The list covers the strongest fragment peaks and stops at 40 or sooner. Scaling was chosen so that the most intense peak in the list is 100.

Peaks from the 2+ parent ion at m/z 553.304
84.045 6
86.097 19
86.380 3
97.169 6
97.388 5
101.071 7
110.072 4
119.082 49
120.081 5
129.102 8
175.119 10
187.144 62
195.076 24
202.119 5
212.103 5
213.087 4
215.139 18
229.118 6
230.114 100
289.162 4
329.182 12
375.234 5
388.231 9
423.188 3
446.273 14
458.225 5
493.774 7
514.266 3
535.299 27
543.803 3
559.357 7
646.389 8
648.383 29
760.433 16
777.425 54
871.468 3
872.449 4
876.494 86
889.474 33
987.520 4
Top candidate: TQVEIFVNR
Probability: 0.99
Other contenders: -
Chemical formula: C49H80N14O15; Monoisotopic mass: 1104.5928 Da; Precursor neutral mass: 1104.593 Da
Fragment annotation: y1 at 175.119, y2 at 289.162, y3 at 388.231, y4 at 535.299, y5 at 648.383, y6 at 777.425, y7 at 876.494, b2 at 230.114, b3 at 329.182, b4 at 458.225, y8-NH3 at 987.520, y8-H2O^2+ at 493.774, b2-H2O at 212.103, b2-NH3 at 213.087, a2 at 202.119, int(VE) at 229.118, E-H2O immonium at 84.045, L/I immonium at 86.097, Q immonium at 101.071, F immonium at 120.081
Further peaks fit a co-eluting peptide: TLENSIASIR (2+), giving b2 at 215.139, y3 at 375.234, y4 at 446.273, y5 at 559.357, y6 at 646.389, y7 at 760.433, y8 at 889.474

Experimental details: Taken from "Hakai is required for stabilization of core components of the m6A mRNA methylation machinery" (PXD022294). The biological source of the sample is Drosophila melanogaster. The sample: strain: S2R+; material: cells; genotype: control knockdown (lacZ dsRNA). Proteolysis was carried out with trypsin. Data were collected with HCD fragmentation on Q Exactive Plus.